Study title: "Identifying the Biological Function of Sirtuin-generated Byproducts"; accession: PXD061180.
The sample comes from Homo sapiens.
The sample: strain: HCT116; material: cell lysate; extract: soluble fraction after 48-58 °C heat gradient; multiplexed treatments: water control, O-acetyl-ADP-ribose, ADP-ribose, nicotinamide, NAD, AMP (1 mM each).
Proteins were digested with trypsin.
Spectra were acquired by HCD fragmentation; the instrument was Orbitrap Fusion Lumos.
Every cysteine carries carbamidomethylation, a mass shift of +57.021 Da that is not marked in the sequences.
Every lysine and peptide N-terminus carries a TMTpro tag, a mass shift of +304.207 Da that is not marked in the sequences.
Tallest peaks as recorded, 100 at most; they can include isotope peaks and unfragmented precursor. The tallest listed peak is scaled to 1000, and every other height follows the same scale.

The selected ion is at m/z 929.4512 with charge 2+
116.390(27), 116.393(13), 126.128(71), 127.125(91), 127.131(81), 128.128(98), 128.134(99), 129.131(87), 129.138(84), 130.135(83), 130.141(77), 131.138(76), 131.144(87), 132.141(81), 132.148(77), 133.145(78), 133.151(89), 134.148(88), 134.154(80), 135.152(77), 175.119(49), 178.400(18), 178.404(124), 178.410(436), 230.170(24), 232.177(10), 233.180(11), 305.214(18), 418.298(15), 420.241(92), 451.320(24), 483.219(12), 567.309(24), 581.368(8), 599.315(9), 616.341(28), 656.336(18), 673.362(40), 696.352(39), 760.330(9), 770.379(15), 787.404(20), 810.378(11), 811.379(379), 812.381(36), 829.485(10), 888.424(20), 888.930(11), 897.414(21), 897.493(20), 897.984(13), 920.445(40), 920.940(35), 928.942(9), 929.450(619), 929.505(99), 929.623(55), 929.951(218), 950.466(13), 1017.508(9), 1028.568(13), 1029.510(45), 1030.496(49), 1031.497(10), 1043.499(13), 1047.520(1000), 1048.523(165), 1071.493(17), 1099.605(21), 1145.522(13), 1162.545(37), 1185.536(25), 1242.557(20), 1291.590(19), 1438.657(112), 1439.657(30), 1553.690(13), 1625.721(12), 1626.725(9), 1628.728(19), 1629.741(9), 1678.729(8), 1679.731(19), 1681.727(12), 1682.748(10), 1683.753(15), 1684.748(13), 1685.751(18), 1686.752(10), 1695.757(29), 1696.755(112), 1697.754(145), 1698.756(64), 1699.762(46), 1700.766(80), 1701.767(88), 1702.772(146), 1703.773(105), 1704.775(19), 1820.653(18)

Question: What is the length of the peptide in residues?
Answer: The peptide is 14 residues long.

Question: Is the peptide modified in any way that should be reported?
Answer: None.

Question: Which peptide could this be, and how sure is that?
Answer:
1) DFEDPYNGPGSSLR (confident, 99%)

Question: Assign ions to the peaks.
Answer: [(1047.520, "y10"), (929.450, "prec++"), (811.379, "b4"), (929.951, "prec++ 13C"), (1048.523, "y10 13C"), (1438.657, "y13"), (128.134, "reporter"), (128.128, "reporter"), (420.241, "b1"), (127.125, "reporter"), (133.151, "reporter"), (134.148, "reporter"), (129.131, "reporter"), (131.144, "reporter"), (129.138, "reporter"), (130.135, "reporter"), (127.131, "reporter"), (132.141, "reporter"), (134.154, "reporter"), (133.145, "reporter"), (130.141, "reporter"), (132.148, "reporter"), (135.152, "reporter"), (131.138, "reporter"), (126.128, "reporter"), (175.119, "y1"), (1030.496, "y10-NH3"), (1029.510, "y10-H2O"), (673.362, "y7"), (920.445, "prec-H2O++"), (696.352, "b3"), (1162.545, "y11"), (812.381, "b4 13C"), (920.940, "prec-H2O++ 13C"), (1439.657, "y13 13C"), (616.341, "y6"), (1185.536, "b7"), (567.309, "b2"), (1242.557, "b8"), (787.404, "y8"), (1291.590, "y12"), (656.336, "y7-NH3"), (305.214, "intact tag"), (1071.493, "b6"), (770.379, "y8-NH3"), (1043.499, "a6"), (950.466, "y9"), (1145.522, "y11-NH3"), (1031.497, "y10-NH3 13C"), (599.315, "y6-NH3")]

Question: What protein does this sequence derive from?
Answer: SH2 domain-containing adapter protein B (SHB, Q15464), residues 91 to 104.

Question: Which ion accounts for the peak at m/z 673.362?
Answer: m/z 673.362 is labelled y7, which refers to the last 7 residues (GPGSSLR), charge 1+.